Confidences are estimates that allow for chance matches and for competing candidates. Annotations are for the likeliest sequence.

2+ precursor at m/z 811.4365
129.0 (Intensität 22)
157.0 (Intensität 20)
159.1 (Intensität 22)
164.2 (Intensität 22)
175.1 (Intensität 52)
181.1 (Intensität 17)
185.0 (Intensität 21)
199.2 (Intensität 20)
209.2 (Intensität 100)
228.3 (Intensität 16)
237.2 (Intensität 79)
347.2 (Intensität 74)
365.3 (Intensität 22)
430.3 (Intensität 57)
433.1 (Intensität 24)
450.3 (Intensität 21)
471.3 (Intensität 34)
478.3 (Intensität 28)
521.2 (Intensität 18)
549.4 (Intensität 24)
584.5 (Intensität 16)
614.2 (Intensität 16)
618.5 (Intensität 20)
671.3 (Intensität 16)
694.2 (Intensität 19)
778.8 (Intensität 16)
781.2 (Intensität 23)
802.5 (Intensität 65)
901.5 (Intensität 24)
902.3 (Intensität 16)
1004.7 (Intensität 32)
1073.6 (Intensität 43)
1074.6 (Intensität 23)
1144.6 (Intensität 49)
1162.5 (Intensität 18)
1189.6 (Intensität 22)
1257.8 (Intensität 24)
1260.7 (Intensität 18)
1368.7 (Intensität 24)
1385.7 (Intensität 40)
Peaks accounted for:
175.1  y_1 +R
430.3  y_4 +ALA
901.5  y_9
1073.6  y_11 +GD
1144.6  y_12 +A
1257.8  y_13 +L
1385.7  y_14 +Q
237.2  b_2 +HV
365.3  b_3 +Q
478.3  b_4 +L
549.4  b_5 +A
1368.7  y_14-NH3
347.2  b_3-H2O
209.2  a_2
450.3  a_4
521.2  a_5
902.3  y_9 isotope
1074.6  y_11 isotope
Candidates:
1) HVQLAGDVVGTDALAR | 99%
Monoisotopic mass: 1620.8584 Da | Precursor mass error: +0.0 ppm | Backbone bonds with an ion: 7 of 15 | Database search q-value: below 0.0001 | Species: Mycolicibacterium smegmatis

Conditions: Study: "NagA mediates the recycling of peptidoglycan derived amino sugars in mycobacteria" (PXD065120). The sample was taken from Mycolicibacterium smegmatis. The sample: material: whole cells; medium: Middlebrook 7H9; time: mid-exponential phase (OD600 0.8); genotype: wild type. The proteins were cleaved with trypsin. The peptides were measured on Orbitrap Fusion. The fragment scans are low resolution (about ±0.5 m/z).